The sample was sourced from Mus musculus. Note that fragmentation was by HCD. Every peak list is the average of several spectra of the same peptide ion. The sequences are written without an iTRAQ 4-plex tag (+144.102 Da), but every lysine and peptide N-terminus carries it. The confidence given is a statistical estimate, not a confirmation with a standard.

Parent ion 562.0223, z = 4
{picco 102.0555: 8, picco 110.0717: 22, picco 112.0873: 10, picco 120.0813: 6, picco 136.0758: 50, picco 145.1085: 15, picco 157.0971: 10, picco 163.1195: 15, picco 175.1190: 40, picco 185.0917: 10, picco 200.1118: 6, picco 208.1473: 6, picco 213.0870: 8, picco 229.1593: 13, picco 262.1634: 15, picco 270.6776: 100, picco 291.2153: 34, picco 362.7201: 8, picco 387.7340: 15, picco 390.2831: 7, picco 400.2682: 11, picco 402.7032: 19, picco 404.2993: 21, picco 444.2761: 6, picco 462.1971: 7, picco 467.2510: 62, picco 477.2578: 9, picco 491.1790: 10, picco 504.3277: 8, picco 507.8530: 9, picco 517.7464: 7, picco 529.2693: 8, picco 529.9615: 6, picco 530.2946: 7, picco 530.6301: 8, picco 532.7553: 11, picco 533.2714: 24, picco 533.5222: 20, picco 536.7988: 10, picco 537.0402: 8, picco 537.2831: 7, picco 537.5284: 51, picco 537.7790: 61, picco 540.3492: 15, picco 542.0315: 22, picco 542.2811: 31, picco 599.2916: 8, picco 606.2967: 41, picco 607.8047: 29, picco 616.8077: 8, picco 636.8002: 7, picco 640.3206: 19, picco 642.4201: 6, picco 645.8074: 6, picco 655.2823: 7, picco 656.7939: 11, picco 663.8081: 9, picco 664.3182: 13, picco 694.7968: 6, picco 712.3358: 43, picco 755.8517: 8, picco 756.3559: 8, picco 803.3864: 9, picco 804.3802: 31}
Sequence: RRT(+79.97)PSPDYDLYYYRR 0.70; RRTPS(+79.97)PDYDLYYYRR 0.25
Localization is not certain.
Ions assigned (top candidate):
b3-H3PO4++	270.6776
y6++	467.2510
precursor-H3PO4++++ isotope	537.7790
precursor-H3PO4++++	537.5284
immonium Y	136.0758
y10++	712.3358
y8++	606.2967
y1	175.1190
y12++	804.3802
b9-H3PO4++	607.8047
b5-H2O++	402.7032
y4-NH3	640.3206
b3-H3PO4	540.3492
tag ion	145.1085
b2++	229.1593
y9++ isotope	664.3182
b9++	656.7939
int(PDYD)	491.1790
immonium R-NH3	112.0873
int(PS)	185.0917
int(PS-CO)	157.0971
y3-NH3	477.2578
y5-NH3	803.3864
y9++	663.8081
int(PD)	213.0870
y11++ isotope	756.3559
y11++	755.8517
b5-H3PO4++	362.7201
b7++	517.7464